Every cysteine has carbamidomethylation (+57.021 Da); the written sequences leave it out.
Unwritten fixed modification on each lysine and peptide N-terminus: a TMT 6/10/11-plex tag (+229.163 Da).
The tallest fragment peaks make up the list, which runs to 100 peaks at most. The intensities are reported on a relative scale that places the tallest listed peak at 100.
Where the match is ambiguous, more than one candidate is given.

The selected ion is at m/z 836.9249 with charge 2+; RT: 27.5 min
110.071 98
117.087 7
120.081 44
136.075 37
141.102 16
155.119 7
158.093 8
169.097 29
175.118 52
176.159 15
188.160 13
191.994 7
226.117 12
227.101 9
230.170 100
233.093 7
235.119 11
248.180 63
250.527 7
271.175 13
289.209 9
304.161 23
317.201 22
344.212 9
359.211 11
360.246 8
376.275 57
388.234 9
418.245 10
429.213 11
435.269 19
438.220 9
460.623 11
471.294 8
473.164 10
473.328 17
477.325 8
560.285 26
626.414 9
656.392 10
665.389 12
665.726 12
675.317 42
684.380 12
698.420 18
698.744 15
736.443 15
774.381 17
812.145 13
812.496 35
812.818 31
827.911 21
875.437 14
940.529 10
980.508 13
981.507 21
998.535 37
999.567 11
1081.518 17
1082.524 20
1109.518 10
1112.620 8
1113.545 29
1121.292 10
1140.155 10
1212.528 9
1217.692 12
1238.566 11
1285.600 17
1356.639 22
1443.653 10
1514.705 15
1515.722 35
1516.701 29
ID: SAGDDVTFSEFIR
Match probability: 99%
Alternatives: none
Formula: C71[13C]4H114N17[15N]O25; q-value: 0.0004; Protein match: Carbohydrate sulfotransferase (CHST14, A0A8V0ZTL5); Organism: Gallus gallus; Measured neutral mass: 1671.835 Da; Order not shown by the fragments: G3-D4, F8-S9, F11-I12
Identified fragments: 175.118 -> y1, 435.269 -> y3, 998.535 -> y8, 1113.545 -> y9, 1285.600 -> y11, 1356.639 -> y12, 317.201 -> b1, 388.234 -> b2, 560.285 -> b4, 675.317 -> b5, 774.381 -> b6, 875.437 -> b7, 1109.518 -> b9, 1238.566 -> b10, 158.093 -> y1-17, 271.175 -> y2-17, 418.245 -> y3-17, 980.508 -> y8-18, 981.507 -> y8-17, 289.209 -> a1, 360.246 -> a2, 827.911 -> parent-18^2+, 120.081 -> immonium F, 230.170 -> whole tag

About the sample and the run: This sample is of Gallus gallus origin. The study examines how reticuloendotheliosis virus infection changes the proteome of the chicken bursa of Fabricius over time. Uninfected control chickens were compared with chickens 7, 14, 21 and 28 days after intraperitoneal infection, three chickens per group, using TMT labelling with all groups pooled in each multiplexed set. Sample conditions: strain: specific-pathogen-free chicken; material: bursa of Fabricius; fraction: 5. Peptides were generated by digestion with trypsin. Instrument: Q Exactive Plus; fragmentation: HCD.